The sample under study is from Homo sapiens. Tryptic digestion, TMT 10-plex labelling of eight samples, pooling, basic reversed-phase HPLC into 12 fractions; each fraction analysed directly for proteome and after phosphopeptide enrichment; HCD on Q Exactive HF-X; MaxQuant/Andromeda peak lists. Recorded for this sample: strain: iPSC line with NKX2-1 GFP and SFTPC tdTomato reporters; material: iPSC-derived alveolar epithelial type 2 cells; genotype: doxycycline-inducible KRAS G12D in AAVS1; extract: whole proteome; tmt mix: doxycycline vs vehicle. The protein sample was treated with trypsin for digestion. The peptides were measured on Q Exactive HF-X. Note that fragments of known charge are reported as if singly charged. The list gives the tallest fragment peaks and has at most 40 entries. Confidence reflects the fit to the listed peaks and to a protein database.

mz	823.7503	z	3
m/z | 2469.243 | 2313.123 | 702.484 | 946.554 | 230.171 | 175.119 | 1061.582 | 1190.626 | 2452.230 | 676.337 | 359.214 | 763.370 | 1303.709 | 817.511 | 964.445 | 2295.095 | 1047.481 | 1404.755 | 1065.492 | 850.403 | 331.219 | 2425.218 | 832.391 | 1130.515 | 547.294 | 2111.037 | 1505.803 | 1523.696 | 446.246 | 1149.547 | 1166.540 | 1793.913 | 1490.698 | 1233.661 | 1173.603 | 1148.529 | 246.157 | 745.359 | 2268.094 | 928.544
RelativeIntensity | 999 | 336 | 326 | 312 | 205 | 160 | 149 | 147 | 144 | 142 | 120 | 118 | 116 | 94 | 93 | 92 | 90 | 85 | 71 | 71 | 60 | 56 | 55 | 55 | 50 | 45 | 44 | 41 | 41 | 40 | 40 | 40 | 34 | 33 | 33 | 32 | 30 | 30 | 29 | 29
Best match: (+229.16)-ESTESSNTTIEDEDVK(+229.16)AR, probability 99%
Error: +0.3 ppm
Intensity explained: 83%
Bonds covered: 16 of 17
Species: Homo sapiens
Assigned peaks: y1+ +R at 175.119, y2+ +A at 246.157, y4+ +VK(+229.16) at 702.484, y5+ +D at 817.511, y6+ +E at 946.554, y7+ +D at 1061.582, y8+ +E at 1190.626, y9+ +I at 1303.709, y10+ +T at 1404.755, y11+ +T at 1505.803, y14+ +SSN at 1793.913, y17+ +STE at 2111.037, b1+ +(+229.16)-E at 359.214, b2+ +S at 446.246, b3+ +T at 547.294, b4+ +E at 676.337, b5+ +S at 763.370, b6+ +S at 850.403, b7+ +N at 964.445, b8+ +T at 1065.492, b9+ +T at 1166.540, b12+ +IED at 1523.696, y6-H2O+ at 928.544, y8-NH3+ at 1173.603, b5-H2O+ at 745.359, b6-H2O+ at 832.391, b8-H2O+ at 1047.481, b9-H2O+ at 1148.529, a1+ at 331.219, p+ at 2469.243, tag ion at 230.171